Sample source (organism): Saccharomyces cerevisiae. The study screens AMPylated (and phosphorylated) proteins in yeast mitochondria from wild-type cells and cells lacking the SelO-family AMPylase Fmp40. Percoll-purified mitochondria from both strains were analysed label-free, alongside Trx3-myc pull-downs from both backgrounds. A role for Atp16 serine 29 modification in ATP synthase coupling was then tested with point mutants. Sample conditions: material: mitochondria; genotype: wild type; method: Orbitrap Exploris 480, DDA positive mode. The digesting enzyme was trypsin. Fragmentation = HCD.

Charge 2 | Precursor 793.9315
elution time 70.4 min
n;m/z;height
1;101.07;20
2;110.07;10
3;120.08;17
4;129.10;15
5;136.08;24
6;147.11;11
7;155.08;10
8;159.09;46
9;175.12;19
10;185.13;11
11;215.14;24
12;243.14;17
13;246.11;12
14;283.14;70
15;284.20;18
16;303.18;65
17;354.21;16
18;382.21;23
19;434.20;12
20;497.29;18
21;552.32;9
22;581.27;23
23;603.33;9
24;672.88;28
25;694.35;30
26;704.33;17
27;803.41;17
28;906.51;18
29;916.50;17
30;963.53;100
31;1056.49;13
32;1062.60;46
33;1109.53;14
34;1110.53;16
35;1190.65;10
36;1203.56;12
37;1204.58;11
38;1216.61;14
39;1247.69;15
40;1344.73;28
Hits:
1. LEPGQVGIVLFGSDR [99%]
PTMs: none
Share of listed intensity explained: 57%
Bond coverage: 10 of 14
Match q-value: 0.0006
Observed mass: 1585.848 Da
Cleavage: one end was not made by the enzyme
Order not shown by the fragments: L1-E2, I8-V9, G12-D14
Peak labels:
ion	m/z
y9	963.53
internal PGQ	283.14
y10	1062.60
y6	694.35
y13++	672.88
y13	1344.73
a2	215.14
y5	581.27
internal PGQV	382.21
imm(Q)	101.07
y1	175.12
y8	906.51
imm(F)	120.08
b2	243.14
y12	1247.69
y4	434.20
y11	1190.65
internal PG	155.08
internal PGQVGI	552.32